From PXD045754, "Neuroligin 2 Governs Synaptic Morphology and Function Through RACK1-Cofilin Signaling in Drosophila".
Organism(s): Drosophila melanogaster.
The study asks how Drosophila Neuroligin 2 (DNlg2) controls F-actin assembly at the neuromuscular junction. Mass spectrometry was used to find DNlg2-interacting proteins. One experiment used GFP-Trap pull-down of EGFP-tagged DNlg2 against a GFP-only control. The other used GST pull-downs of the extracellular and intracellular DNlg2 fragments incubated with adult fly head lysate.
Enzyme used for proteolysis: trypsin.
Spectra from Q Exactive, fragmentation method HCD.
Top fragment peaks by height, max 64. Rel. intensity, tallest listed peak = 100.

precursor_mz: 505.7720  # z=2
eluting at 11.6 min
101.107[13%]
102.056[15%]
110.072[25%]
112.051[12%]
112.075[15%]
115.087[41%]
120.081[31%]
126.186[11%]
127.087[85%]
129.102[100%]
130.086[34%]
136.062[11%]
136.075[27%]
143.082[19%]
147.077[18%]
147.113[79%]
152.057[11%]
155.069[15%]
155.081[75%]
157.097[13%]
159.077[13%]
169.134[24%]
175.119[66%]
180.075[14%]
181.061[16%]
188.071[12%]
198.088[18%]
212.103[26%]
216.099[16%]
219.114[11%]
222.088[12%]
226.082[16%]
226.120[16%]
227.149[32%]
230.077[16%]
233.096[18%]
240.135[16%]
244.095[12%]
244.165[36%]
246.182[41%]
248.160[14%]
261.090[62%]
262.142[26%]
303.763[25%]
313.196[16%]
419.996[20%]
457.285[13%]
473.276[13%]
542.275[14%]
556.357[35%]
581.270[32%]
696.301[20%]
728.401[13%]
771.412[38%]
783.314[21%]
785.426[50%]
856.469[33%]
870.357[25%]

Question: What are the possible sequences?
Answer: GPAGGDVGRPK
Certainty: 0.99

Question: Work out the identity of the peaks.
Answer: 147.113 y1 | 244.165 y2 | 457.285 y4 | 556.357 y5 | 728.401 y7 | 785.426 y8 | 856.469 y9 | 155.081 b2 | 226.120 b3 | 129.102 y1-H2O | 130.086 y1-NH3 | 127.087 a2 | 230.077 int. GGD | 313.196 int. VGR | 101.107 immonium K

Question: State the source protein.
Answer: FI06040p (CG11844-RB, B5RIY3), residues 118 to 128 (other genes whose proteins hold it: 2).

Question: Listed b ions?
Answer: b2 and b3.